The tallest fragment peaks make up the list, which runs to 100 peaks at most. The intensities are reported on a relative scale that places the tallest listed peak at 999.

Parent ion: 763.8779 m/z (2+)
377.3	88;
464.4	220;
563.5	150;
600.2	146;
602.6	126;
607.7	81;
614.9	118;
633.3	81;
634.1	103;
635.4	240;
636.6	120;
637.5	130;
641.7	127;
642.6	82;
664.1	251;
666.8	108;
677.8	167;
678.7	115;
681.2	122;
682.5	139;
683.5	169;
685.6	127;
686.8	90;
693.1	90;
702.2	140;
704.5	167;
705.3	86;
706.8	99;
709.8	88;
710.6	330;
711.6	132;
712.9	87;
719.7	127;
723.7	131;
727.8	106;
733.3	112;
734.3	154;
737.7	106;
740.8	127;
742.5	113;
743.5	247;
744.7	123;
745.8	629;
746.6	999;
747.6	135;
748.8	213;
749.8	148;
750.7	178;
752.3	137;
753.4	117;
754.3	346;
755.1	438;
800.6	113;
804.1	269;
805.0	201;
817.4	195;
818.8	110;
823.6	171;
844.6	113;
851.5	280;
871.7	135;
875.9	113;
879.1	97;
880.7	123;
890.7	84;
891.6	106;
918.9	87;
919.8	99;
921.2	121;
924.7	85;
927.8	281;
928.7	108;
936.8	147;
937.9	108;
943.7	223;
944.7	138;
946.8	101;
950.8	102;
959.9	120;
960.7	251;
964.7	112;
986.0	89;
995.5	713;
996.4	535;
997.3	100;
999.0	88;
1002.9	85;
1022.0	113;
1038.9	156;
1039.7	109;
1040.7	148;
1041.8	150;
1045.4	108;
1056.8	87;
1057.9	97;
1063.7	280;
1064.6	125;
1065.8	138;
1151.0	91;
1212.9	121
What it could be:
- NAEFEIIFVSSDR (0.99)
PTMs: none
Cleavages seen: 7 of 12
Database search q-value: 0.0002
Measured neutral mass: 1525.741 Da
Fragment ions: 377.3 y3; 464.4 y4; 563.5 y5; 710.6 y6; 823.6 y7; 936.8 y8; 1065.8 y9; 704.5 b6; 964.7 b8; 1063.7 b9; 755.1 precursor-H2O²⁺; 711.6 y6 isotope; 937.9 y8 isotope; 1064.6 b9 isotope

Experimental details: Biological source: Selaginella moellendorffii. Sample details: run type: fraction series; material: green tissue; extract: native protein extract, size exclusion chromatography; fraction: SEC fraction 05. Proteins were subjected to digestion with trypsin. Source instrument: Orbitrap Fusion Lumos. The fragment scans are low resolution (about ±0.5 m/z).